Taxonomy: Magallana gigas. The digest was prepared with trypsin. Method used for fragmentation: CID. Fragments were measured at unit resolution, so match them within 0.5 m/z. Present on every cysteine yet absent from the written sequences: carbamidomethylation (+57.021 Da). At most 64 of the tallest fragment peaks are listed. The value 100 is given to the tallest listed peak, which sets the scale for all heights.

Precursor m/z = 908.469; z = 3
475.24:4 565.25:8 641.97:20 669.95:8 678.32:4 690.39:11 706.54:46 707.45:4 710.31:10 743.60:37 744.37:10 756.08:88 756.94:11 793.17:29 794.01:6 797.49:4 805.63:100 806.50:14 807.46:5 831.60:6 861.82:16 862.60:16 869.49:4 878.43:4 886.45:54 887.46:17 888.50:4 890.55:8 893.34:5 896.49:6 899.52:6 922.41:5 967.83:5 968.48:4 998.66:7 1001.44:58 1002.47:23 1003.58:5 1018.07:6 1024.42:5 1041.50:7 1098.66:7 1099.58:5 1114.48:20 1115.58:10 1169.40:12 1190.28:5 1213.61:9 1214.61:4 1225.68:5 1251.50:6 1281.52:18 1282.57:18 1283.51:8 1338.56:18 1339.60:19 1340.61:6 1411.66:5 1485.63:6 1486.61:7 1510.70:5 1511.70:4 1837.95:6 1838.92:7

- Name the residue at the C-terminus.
  Lysine [K].

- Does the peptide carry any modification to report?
  No.

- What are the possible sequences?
  LPADPDTPAYQIEVVLDPVSQEAQK
Match confidence: 90%

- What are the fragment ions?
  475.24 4 y4
565.25 8 unassigned
641.97 20 b12++
669.95 8 unassigned
678.32 4 unassigned
690.39 11 y6
706.54 46 b13++
707.45 4 unassigned
710.31 10 b7
743.60 37 unassigned
744.37 10 unassigned
756.08 88 b14++
756.94 11 unassigned
793.17 29 unassigned
794.01 6 unassigned
797.49 4 unassigned
805.63 100 b15++
806.50 14 unassigned
807.46 5 unassigned
831.60 6 unassigned
861.82 16 b16++
862.60 16 unassigned
869.49 4 y8-NH3
878.43 4 b9
886.45 54 y8
887.46 17 y8 isotope
888.50 4 unassigned
890.55 8 unassigned
893.34 5 unassigned
896.49 6 unassigned
899.52 6 unassigned
922.41 5 unassigned
967.83 5 unassigned
968.48 4 unassigned
998.66 7 y18-H2O++
1001.44 58 y9
1002.47 23 y9 isotope
1003.58 5 unassigned
1018.07 6 unassigned
1024.42 5 unassigned
1041.50 7 b10
1098.66 7 unassigned
1099.58 5 unassigned
1114.48 20 y10
1115.58 10 unassigned
1169.40 12 b11
1190.28 5 unassigned
1213.61 9 y11
1214.61 4 y11 isotope
1225.68 5 unassigned
1251.50 6 unassigned
1281.52 18 unassigned
1282.57 18 unassigned
1283.51 8 unassigned
1338.56 18 unassigned
1339.60 19 unassigned
1340.61 6 unassigned
1411.66 5 b13
1485.63 6 unassigned
1486.61 7 unassigned
1510.70 5 b14
1511.70 4 b14 isotope
1837.95 6 b17
1838.92 7 b17 isotope

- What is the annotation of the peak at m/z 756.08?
  m/z 756.08 corresponds to b14++, i.e. the first 14 residues (LPADPDTPAYQIEV), charge 2+.

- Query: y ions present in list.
  y4, y6, y8, y9, y10 and y11.